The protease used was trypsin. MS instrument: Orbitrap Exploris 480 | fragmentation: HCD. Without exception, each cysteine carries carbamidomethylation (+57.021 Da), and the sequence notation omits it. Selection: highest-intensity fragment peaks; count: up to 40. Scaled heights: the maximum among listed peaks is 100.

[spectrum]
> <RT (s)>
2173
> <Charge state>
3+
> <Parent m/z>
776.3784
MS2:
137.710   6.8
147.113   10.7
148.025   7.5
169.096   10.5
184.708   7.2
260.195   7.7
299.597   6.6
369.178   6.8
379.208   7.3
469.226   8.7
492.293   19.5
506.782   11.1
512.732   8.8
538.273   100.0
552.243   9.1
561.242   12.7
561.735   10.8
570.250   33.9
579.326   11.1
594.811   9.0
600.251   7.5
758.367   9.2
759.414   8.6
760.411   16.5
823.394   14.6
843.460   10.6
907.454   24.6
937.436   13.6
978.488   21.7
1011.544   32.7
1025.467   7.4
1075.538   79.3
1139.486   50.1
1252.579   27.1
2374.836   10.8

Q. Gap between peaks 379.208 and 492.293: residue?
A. The interval measures 113.085 and matches leucine or isoleucine (L/I), residue mass 113.084.

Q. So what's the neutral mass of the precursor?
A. From (m/z − 1.00728) × 3 we get 2326.113 Da.

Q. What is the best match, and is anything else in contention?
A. IGHALSDENSDLPAM[+15.9949]GQDSLLK
Match probability: 0.99

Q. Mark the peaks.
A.
147.11,y1+
169.10,internal PA
260.20,y2+
379.21,b4+
469.23,b9++
492.29,b5+
512.73,b10++
538.27,y10++
561.24,b11-H2O++
561.74,b11-NH3++
570.25,b11++
579.33,b6+
594.81,y11++
760.41,y7+
823.39,b8+
843.46,y8-CH4SO+
907.45,y8+
937.44,b9+
978.49,y9+
1011.54,y10-CH4SO+
1025.47,b20-H2O++
1075.54,y10+
1139.49,b11+
1252.58,b12+

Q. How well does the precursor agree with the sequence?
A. The theoretical m/z is 776.3776, which gives an error of +1.0 ppm.

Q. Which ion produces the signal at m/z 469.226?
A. You are looking at b9++ at m/z 469.226, which corresponds to the first 9 residues (IGHALSDEN), charge 2+.

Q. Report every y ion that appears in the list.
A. y1, y2, y7, y8, y9, y10 and y11.

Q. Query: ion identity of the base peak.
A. m/z 538.273 is identified as y10++, representing the last 10 residues (PAMGQDSLLK), charge 2+.